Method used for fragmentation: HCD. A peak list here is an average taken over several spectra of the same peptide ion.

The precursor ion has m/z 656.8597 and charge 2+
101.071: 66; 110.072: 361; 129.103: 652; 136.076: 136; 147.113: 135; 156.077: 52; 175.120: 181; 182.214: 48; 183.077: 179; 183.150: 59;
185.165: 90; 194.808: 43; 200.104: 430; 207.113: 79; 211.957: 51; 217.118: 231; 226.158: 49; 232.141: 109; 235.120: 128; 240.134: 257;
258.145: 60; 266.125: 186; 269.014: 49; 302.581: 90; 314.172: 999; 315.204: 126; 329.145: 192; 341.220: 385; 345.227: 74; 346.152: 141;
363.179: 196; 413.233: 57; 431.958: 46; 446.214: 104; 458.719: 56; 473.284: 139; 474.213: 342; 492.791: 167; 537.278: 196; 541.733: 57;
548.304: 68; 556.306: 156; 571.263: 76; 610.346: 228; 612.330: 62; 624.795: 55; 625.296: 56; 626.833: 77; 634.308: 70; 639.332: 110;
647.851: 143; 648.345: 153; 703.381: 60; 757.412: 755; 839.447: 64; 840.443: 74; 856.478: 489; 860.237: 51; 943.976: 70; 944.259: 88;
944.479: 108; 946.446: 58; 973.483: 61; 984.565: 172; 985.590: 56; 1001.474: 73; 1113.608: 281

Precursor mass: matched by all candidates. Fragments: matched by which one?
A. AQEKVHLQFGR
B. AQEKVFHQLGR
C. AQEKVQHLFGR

The answer is B. Totals of matched b and y ions: 10 for A, 15 for B and 10 for C.

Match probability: 99%
Annotated peaks: 175.120 is y1 +R, 232.141 is y2 +G, 345.227 is y3 +L, 473.284 is y4 +Q, 610.346 is y5 +H, 757.412 is y6 +F, 856.478 is y7 +V, 984.565 is y8 +K, 492.791 is y8++, 1113.608 is y9 +E, 200.104 is b2 +AQ, 329.145 is b3 +E, 556.306 is b5 +KV, 703.381 is b6 +F, 840.443 is b7 +H, 839.447 is y7-NH3, 548.304 is y9-H2O++, 612.330 is y10-H2O++, 183.077 is b2-NH3, 647.851 is parent-H2O++, 648.345 is parent-NH3++, 240.134 is int. EK-H2O, 258.145 is int. EK, 266.125 is int. HQ, 101.071 is immonium Q, 110.072 is immonium H